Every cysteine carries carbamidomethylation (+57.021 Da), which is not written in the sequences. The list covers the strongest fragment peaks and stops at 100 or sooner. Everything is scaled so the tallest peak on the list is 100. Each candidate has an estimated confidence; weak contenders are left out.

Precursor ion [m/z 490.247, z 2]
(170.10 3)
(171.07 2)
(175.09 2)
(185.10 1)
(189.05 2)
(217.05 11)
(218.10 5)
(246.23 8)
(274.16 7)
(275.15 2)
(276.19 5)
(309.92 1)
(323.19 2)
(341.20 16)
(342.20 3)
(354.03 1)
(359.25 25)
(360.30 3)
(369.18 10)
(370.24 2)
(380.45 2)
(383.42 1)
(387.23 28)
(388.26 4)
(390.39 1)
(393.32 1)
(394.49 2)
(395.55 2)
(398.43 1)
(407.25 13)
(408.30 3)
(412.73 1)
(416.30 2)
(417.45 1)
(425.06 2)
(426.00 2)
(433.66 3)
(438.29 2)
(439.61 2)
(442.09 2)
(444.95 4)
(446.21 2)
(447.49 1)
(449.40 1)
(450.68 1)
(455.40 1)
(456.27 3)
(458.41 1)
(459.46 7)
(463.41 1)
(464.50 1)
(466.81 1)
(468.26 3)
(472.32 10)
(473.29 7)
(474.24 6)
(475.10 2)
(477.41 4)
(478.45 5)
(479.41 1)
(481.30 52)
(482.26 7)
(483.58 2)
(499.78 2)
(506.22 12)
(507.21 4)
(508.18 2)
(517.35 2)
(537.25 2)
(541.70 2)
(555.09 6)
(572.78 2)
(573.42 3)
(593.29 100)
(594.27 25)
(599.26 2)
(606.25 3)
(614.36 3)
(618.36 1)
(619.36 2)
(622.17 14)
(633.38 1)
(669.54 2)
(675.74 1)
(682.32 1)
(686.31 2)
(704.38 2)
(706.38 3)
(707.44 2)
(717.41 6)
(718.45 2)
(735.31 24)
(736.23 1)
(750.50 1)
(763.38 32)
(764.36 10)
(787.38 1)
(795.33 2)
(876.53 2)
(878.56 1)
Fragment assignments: y2 at 276.19 | y3 at 407.25 | y4 at 506.22 | y5 at 593.29 | y6 at 706.38 | y7 at 763.38 | b2 at 217.05 | b3 at 274.16 | b4 at 387.23 | b5 at 474.24 | b6 at 573.42 | b4-H2O at 369.18 | b5-H2O at 456.27 | a3 at 246.23 | a4 at 359.25 | parent-H2O 2+ at 481.30 | b4-H2O 13C at 370.24 | b4 13C at 388.26 | y3 13C at 408.30 | b5 13C at 475.10 | y4 13C at 507.21 | y5 13C at 594.27 | y7 13C at 764.36
Putative peptide: TDGISVMTR
Match probability: 99%
Molecular formula: C39H70N12O15S | Calculated monoisotopic mass: 978.4804 Da | Bond coverage: 6 of 8 | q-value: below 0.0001 | From protein: Integrin alpha second immunoglobulin-like domain-containing protein (A0A8W8M8W7) | Position in protein: 954-962 | Taxon: Magallana gigas | Neutral mass: 978.479 Da

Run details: Species sampled: Magallana gigas. Recorded for this sample: material: gill mitochondria; extract: phosphoprotein-enriched mitochondrial proteins. Cleavage enzyme: trypsin. Fragmentation by CID. Expect fragment mass errors of up to 0.5 m/z.